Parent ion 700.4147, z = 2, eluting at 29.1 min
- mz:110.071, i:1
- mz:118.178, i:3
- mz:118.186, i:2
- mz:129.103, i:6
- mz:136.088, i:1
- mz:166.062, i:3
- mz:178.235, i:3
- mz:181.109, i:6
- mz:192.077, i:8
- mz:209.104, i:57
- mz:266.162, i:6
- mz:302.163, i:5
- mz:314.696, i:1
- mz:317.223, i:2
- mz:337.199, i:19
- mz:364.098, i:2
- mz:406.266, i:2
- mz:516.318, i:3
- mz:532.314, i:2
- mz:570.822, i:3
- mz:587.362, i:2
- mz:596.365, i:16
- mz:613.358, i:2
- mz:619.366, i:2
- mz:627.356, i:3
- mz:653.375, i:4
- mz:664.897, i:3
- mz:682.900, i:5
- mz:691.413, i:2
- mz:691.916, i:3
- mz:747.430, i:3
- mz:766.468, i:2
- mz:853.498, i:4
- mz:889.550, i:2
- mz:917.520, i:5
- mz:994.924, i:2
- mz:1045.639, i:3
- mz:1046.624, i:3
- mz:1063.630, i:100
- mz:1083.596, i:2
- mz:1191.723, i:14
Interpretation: AHKPLSIHAQGIK 99%
Modified residues: none
Elemental formula: C63H106N20O16
Precursor error: +3.8 ppm
Backbone bonds with an ion: 10 of 12
Observed mass: 1398.815 Da
Assigned peaks: {"110.071": "immonium H", "129.103": "y1-H2O", "181.109": "a2", "209.104": "b2", "266.162": "internal HK", "317.223": "y3", "337.199": "b3", "516.318": "y5", "532.314": "y10^2", "570.822": "b11^2", "587.362": "y11-H2O^2", "596.365": "y11^2", "627.356": "b12^2", "653.375": "y6", "664.897": "y12^2", "691.413": "p-H2O^2", "691.916": "p-H2O^2 13C", "766.468": "y7", "853.498": "y8", "1063.630": "y10", "1083.596": "b10", "1191.723": "y11"}

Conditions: Protein cleavage by trypsin. Mass spectrometer: Orbitrap Fusion Lumos. Fragmentation method: HCD.